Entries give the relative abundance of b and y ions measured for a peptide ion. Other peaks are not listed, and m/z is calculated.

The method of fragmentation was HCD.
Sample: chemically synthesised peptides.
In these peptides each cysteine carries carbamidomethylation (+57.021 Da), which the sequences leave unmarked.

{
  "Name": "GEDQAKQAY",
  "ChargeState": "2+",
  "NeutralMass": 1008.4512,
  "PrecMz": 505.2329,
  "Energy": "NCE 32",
  "x": [182.081, 187.071, 253.118, 302.098, 381.177, 501.194, 509.272, 580.309, 757.348, 823.394, 828.385],
  "ab": [100, 51, 20, 9, 6, 14, 29, 33, 29, 24, 20],
  "annotation": ["y1", "b2", "y2", "b3", "y3", "b5", "y4", "y5", "b7", "y7", "b8"]
}

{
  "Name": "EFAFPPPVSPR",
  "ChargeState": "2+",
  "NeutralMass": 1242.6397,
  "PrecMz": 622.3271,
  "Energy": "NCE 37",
  "x": [175.119, 272.172, 277.118, 278.166, 326.692, 348.155, 359.204, 375.219, 458.272, 555.325, 652.378, 749.430, 896.499, 967.536],
  "ab": [6, 5, 31, 7, 27, 14, 4, 15, 2, 21, 29, 100, 10, 9],
  "annotation": ["y1", "y2", "b2", "y5^2", "y6^2", "b3", "y3", "y7^2", "y4", "y5", "y6", "y7", "y8", "y9"]
}

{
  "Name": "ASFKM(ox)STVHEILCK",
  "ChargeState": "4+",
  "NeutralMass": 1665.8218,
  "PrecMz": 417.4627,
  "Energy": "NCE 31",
  "x": [147.113, 159.076, 307.143, 400.210, 420.228, 449.744, 454.569, 500.268, 503.592, 532.602, 533.312, 543.784, 617.302, 662.354, 681.349, 799.413, 898.482, 999.529, 1086.561],
  "ab": [72, 42, 100, 90, 45, 14, 33, 7, 42, 43, 45, 32, 53, 69, 29, 53, 5, 7, 7],
  "annotation": ["y1", "b2", "y2", "y6^2", "y3", "y7^2", "y11^3", "y8^2", "y12^3", "y13^3", "y4", "y9^2", "y10^2", "y5", "y11^2", "y6", "y7", "y8", "y9"]
}

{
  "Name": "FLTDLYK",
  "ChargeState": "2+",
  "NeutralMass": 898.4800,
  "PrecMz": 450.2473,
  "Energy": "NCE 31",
  "x": [147.113, 261.160, 310.176, 423.260, 538.287, 639.335, 752.419],
  "ab": [33, 13, 24, 14, 7, 100, 32],
  "annotation": ["y1", "b2", "y2", "y3", "y4", "y5", "y6"]
}

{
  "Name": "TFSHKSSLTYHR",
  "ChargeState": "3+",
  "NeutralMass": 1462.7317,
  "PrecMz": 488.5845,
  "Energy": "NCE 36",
  "x": [156.593, 175.119, 238.124, 249.123, 288.648, 312.178, 345.190, 473.214, 475.241, 496.270, 564.799, 576.289, 601.309, 608.315, 689.373, 776.405, 863.437, 991.532],
  "ab": [7, 61, 8, 19, 8, 38, 3, 8, 63, 17, 14, 84, 4, 20, 18, 24, 100, 61],
  "annotation": ["y2^2", "y1", "y3^2", "b2", "y4^2", "y2", "y5^2", "b4", "y3", "y8^2", "y9^2", "y4", "b5", "y10^2", "y5", "y6", "y7", "y8"]
}

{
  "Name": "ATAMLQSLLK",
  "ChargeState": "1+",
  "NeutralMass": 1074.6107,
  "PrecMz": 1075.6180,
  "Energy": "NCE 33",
  "x": [147.113, 173.092, 244.129, 260.197, 373.281, 375.170, 460.313, 488.254, 588.372, 616.312, 701.456, 703.344, 816.428, 832.496, 903.533, 929.512],
  "ab": [27, 11, 52, 39, 26, 100, 96, 86, 41, 29, 46, 35, 19, 20, 11, 12],
  "annotation": ["y1", "b2", "b3", "y2", "y3", "b4", "y4", "b5", "y5", "b6", "y6", "b7", "b8", "y7", "y8", "b9"]
}

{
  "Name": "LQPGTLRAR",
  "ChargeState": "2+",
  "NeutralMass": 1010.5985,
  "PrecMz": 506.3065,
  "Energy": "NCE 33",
  "x": [175.119, 242.150, 246.156, 258.174, 308.698, 337.209, 339.203, 385.735, 402.257, 419.251, 449.764, 515.341, 616.389, 673.410, 766.457, 770.463, 837.494, 898.522],
  "ab": [8, 24, 2, 1, 1, 1, 1, 100, 1, 1, 11, 1, 1, 2, 1, 48, 1, 1],
  "annotation": ["y1", "b2", "y2", "y4^2", "y5^2", "y6^2", "b3", "y7^2", "y3", "b8^2", "y8^2", "y4", "y5", "y6", "b7", "y7", "b8", "y8"]
}

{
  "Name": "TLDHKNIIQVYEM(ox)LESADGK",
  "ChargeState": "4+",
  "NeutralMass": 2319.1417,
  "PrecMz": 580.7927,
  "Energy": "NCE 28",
  "x": [147.113, 204.134, 215.139, 319.161, 360.182, 390.198, 433.700, 468.269, 477.230, 532.298, 534.605, 572.299, 581.833, 606.273, 663.364, 709.363, 719.357, 727.886, 740.372, 801.403, 822.447, 857.945, 866.392, 935.531, 1162.658],
  "ab": [5, 20, 5, 7, 3, 5, 3, 9, 57, 9, 11, 12, 100, 42, 17, 4, 29, 36, 4, 40, 5, 5, 6, 5, 3],
  "annotation": ["y1", "y2", "b2", "y3", "y7^2", "y4", "y8^2", "b8^2", "y5", "b9^2", "b13^3", "b14^3", "b10^2", "y6", "b11^2", "b6", "y7", "b12^2", "y19^3", "b13^2", "b7", "b14^2", "y8", "b8", "b10"]
}

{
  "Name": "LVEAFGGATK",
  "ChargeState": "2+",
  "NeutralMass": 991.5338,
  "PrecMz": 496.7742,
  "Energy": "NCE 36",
  "x": [147.113, 213.160, 342.202, 433.241, 580.309, 651.346, 780.389, 879.457],
  "ab": [23, 100, 17, 16, 9, 14, 23, 8],
  "annotation": ["y1", "b2", "b3", "y5", "y6", "y7", "y8", "y9"]
}

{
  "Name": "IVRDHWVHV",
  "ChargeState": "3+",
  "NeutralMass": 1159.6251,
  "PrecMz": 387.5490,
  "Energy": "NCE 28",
  "x": [118.086, 213.160, 242.648, 255.145, 270.650, 311.177, 354.214, 369.261, 404.217, 453.751, 474.744, 484.288, 522.280, 524.278, 540.293, 621.347, 807.426, 906.494],
  "ab": [28, 2, 3, 100, 3, 19, 21, 2, 32, 15, 35, 23, 12, 76, 17, 53, 18, 48],
  "annotation": ["y1", "b2", "b4^2", "y2", "y4^2", "b5^2", "y3", "b3", "b6^2", "b7^2", "y7^2", "b4", "b8^2", "y8^2", "y4", "b5", "b6", "b7"]
}

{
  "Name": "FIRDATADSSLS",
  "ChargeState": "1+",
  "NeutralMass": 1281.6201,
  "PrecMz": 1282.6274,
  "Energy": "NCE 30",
  "x": [417.261, 532.288, 704.373, 775.410, 890.437, 1064.501, 1177.585],
  "ab": [5, 16, 4, 4, 100, 3, 10],
  "annotation": ["b3", "b4", "b6", "b7", "b8", "b10", "b11"]
}